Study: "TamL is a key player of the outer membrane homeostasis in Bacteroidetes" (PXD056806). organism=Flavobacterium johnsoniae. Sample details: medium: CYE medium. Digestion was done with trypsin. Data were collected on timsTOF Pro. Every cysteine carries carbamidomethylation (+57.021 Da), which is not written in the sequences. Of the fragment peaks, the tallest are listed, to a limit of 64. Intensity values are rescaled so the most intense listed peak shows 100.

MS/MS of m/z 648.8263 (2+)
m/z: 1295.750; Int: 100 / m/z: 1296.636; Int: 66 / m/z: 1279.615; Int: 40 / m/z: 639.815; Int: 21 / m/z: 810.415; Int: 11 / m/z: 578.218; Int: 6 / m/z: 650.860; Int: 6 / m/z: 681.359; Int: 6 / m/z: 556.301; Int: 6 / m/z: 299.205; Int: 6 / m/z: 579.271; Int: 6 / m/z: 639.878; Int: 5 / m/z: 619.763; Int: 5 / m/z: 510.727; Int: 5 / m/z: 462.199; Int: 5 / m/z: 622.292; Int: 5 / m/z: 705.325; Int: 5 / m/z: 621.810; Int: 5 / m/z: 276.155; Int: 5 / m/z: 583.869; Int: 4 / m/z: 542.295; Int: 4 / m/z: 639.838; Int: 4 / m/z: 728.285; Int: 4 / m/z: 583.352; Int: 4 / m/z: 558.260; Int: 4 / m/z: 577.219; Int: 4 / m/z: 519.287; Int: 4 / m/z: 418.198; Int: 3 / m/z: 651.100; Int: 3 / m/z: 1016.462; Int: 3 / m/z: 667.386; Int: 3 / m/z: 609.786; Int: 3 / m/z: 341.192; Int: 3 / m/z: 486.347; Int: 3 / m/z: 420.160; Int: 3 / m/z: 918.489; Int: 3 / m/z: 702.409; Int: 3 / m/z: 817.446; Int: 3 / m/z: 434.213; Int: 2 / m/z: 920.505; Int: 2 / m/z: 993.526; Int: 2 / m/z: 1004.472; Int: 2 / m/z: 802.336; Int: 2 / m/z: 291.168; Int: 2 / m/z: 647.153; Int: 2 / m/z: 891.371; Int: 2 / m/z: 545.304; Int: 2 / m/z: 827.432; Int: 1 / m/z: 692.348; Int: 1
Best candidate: QSYTDKANIEK
ID confidence: probable, 90%
Chemical formula: C55H89N15O21
Backbone bonds with an ion: 4 of 10
Protein's organism: Flavobacterium johnsoniae
Precursor neutral mass: 1295.638 Da
Annotation: 1296.636 p; 639.815 p-H2O++; 578.218 b5-NH3; 556.301 y5-H2O; 462.199 b4-H2O; 705.325 b6-H2O; 276.155 y2; 577.219 b5-H2O; 918.489 y8; 702.409 y6; 817.446 y7; 1004.472 b9-NH3; 891.371 b8-NH3